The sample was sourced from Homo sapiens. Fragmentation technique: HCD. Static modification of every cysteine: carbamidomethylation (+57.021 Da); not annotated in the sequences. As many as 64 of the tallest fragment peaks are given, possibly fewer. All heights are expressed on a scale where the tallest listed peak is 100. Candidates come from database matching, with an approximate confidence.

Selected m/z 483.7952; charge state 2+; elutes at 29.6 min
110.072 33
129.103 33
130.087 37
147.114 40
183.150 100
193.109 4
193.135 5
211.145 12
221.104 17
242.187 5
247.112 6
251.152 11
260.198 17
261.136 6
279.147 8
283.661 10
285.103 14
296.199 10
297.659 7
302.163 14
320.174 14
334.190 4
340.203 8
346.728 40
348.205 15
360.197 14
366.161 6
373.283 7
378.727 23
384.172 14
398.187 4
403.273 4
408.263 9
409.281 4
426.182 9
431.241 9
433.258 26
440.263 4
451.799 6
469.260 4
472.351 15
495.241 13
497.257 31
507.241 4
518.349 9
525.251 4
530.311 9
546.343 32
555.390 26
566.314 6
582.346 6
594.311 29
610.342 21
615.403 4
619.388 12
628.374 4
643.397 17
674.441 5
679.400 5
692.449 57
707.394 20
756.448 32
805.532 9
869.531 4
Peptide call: PIHM[+15.9949]VLIK
Posterior probability: 0.99
Not ruled out: nothing close
Chemical formula: C45H79N11O10S
Calculated mass: 965.5732 Da
Error: +2.7 ppm
Bonds covered: 7 of 7
Protein's organism: Homo sapiens
Precursor neutral mass: 965.576 Da
Order not shown by the fragments: none
Fragment ions:
m/z 110.07: H immonium
m/z 129.10: y1-H2O
m/z 130.09: y1-NH3
m/z 147.11: y1
m/z 183.15: a2
m/z 193.14: b2-H2O
m/z 211.15: b2
m/z 242.19: y2-H2O
m/z 247.11: internal M[+15.9949]V
m/z 251.15: internal IH
m/z 260.20: y2
m/z 285.10: internal HM[+15.9949]
m/z 297.66: b5++
m/z 346.73: y6-CH4SO++
m/z 348.21: b3
m/z 360.20: internal M[+15.9949]VL
m/z 373.28: y3
m/z 378.73: y6++
m/z 384.17: internal HM[+15.9949]V
m/z 398.19: internal IHM[+15.9949]
m/z 431.24: b4-CH4SO
m/z 451.80: parent-CH4SO++
m/z 472.35: y4
m/z 495.24: b4
m/z 497.26: internal IHM[+15.9949]V
m/z 530.31: b5-CH4SO
m/z 555.39: y5-CH4SO
m/z 566.31: a5
m/z 594.31: b5
m/z 619.39: y5
m/z 643.40: b6-CH4SO
m/z 679.40: a6
m/z 692.45: y6-CH4SO
m/z 707.39: b6
m/z 756.45: y6
m/z 805.53: y7-CH4SO
m/z 869.53: y7